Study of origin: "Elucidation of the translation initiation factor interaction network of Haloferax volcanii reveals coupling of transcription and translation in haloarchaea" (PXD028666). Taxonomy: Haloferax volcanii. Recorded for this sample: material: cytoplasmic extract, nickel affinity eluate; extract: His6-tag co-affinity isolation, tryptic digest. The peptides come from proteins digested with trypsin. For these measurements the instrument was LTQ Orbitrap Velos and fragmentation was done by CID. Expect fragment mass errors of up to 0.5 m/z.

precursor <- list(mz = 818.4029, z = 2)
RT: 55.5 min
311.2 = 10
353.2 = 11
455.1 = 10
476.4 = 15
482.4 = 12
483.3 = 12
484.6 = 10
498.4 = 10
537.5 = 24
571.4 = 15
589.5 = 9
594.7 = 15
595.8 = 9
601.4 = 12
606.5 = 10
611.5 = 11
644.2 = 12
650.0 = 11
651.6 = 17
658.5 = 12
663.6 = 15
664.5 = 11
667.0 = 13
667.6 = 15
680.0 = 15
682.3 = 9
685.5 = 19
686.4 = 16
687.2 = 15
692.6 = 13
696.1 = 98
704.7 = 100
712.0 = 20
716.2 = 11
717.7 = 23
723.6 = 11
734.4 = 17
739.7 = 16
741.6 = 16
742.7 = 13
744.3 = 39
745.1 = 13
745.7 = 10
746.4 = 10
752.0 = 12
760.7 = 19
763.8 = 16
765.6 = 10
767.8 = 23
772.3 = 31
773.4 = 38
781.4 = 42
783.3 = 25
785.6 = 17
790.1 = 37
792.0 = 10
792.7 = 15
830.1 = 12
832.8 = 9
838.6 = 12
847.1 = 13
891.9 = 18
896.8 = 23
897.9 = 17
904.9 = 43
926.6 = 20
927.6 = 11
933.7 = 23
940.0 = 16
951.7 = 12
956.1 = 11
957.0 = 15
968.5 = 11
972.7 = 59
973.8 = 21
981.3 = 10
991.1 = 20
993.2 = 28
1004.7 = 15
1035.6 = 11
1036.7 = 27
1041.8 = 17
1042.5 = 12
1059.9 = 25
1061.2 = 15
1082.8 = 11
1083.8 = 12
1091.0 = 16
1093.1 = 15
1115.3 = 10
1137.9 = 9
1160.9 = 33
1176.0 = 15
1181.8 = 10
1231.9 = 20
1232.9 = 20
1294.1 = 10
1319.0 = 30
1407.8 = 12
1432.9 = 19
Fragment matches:
476.4 → y5
763.8 → y8
926.6 → y9
1082.8 → y10
1181.8 → y11
1407.8 → y13
704.7 → y13^2
972.7 → b8
1059.9 → b9
1160.9 → b10
1231.9 → b11
1319.0 → b12
1432.9 → b13
781.4 → b14^2
692.6 → b6-18
1041.8 → b9-18
927.6 → y9 13C
973.8 → b8 13C
1232.9 → b11 13C
Sequences that fit:
1. LDPEVRYVSTASNQG, very strong
Modified residues: none | Theoretical neutral mass: 1634.7900 Da | Precursor error: +0.8 ppm | Explained intensity: 27% | From protein: Large ribosomal subunit protein uL3 (rpl3, A0A6C0UVN8) | Residues: 324-338 | Taxon: Haloferax volcanii | Observed mass: 1634.791 Da